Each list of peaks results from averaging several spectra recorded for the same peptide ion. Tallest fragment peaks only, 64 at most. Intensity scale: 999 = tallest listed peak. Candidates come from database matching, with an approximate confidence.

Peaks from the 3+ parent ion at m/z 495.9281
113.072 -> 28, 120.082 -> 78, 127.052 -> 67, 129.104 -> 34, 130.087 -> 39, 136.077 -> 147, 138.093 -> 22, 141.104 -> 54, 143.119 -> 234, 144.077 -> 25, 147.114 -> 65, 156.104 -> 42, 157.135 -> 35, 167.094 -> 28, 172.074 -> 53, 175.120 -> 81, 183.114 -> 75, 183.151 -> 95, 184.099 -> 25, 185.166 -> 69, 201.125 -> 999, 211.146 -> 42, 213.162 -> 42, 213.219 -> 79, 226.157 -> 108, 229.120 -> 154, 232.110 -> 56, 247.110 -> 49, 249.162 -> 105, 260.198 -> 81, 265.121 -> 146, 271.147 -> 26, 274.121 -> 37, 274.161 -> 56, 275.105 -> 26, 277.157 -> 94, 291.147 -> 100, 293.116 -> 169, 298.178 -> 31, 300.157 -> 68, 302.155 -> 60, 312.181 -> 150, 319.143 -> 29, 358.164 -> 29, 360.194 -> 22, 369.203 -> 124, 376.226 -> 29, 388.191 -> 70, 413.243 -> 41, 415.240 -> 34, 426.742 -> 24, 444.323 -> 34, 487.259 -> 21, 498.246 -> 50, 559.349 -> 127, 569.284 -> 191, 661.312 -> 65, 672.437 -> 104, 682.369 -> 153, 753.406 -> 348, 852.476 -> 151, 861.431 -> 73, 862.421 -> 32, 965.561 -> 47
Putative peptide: DLEYLVALAEH[Carbamidomethyl]R [85%]; or DLEYLVALAE[Carbamidomethyl]HR [15%]
Chemical formula: C66H104N18O21 | Calculated mass: 1484.7623 Da | Taxon: Escherichia coli
Marked peaks, taking the likeliest candidate: 175.120 y1, 369.203 y2, 498.246 y3, 569.284 y4, 682.369 y5, 753.406 y6, 852.476 y7, 426.742 y7²⁺, 965.561 y8, 229.120 b2, 358.164 b3, 201.125 a2, 185.166 internal-LV-CO, 213.162 internal-LV, 249.162 internal-YL-CO, 265.121 internal-EY-CO, 275.105 internal-EY-H2O, 277.157 internal-YL, 293.116 internal-EY, 376.226 internal-YLV, 136.077 Y immonium

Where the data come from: The sample was prepared from Escherichia coli. The spectra were recorded with HCD fragmentation.